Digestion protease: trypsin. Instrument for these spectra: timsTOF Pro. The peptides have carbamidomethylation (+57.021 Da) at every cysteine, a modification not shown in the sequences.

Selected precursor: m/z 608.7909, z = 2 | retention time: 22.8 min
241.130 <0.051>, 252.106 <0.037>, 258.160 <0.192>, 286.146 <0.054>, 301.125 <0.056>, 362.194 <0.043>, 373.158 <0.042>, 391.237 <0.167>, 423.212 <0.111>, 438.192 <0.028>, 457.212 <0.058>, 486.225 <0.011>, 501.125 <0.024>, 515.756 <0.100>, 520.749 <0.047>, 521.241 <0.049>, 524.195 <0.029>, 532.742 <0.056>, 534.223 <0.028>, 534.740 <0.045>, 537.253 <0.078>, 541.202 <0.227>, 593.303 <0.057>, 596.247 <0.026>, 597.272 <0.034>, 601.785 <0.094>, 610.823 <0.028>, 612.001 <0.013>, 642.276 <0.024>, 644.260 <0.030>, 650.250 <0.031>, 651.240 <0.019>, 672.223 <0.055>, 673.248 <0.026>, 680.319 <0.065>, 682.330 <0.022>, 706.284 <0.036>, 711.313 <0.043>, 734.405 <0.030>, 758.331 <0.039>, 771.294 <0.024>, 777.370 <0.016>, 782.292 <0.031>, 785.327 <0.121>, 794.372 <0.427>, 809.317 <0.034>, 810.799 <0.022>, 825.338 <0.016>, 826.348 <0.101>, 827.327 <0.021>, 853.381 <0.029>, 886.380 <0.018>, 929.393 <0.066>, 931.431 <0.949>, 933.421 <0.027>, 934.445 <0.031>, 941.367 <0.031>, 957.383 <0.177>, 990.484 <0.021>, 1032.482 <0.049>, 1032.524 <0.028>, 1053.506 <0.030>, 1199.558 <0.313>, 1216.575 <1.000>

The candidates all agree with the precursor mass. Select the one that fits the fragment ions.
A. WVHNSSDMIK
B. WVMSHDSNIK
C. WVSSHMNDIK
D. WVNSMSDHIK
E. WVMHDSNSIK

WVHNSSDMIK, option A. Looking at matched b and y ions, we get 11 for A, 3 for B, 4 for C, 3 for D and 3 for E.

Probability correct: 0.99
Assignments: 391.237 y3 +MIK, 593.303 y5 +SD, 680.319 y6 +S, 794.372 y7 +N, 931.431 y8 +H, 515.756 y9++ +V, 423.212 b3 +WVH, 537.253 b4 +N, 711.313 b6 +SS, 826.348 b7 +D, 957.383 b8 +M, 457.212 y8-H2O++, 809.317 b7-NH3, 258.160 a2, 929.393 a8, 1216.575 precursor